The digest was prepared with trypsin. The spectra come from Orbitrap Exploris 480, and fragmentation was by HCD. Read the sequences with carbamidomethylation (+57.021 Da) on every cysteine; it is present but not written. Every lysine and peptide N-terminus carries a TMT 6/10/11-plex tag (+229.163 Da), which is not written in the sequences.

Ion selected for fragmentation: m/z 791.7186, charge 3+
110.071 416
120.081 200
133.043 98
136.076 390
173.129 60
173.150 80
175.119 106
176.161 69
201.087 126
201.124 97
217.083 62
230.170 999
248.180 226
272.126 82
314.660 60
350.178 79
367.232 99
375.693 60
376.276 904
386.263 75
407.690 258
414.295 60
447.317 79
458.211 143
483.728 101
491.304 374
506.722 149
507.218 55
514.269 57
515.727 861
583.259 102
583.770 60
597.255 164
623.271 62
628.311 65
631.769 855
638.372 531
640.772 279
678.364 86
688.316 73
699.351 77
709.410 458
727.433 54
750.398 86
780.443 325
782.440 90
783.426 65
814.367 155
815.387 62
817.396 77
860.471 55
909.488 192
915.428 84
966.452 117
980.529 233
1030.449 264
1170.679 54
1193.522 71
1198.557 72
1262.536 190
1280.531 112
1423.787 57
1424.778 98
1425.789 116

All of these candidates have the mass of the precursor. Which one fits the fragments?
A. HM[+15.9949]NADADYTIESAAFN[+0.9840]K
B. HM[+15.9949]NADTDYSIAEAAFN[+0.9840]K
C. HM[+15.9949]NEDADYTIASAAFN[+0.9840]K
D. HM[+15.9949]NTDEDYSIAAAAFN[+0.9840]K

B. Number of matched b and y ions: 13 for A, 23 for B, 9 for C and 9 for D.

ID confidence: 0.98
Annotated peaks:
230.17,intact tag
376.28,y1
515.73,b7++
631.77,b9-H2O++
638.37,y3
709.41,y4
110.07,immonium H
136.08,immonium Y
491.30,y2
780.44,y5
640.77,b9++
1030.45,b7
407.69,b5++
980.53,y7
120.08,immonium F
909.49,y6
1262.54,b9-H2O
597.26,b8++
814.37,b5
506.72,b7-H2O++
458.21,b6++
201.09,AE internal
966.45,b7-CH4SO
1280.53,b9
367.23,b1
201.12,SI internal
915.43,b6
272.13,AEA internal
350.18,b4++
699.35,b4
688.32,b10-H2O++
1193.52,b8
628.31,b3
217.08,DT internal
314.66,b3++
173.13,SI-CO internal
514.27,b2
507.22,b7-NH3++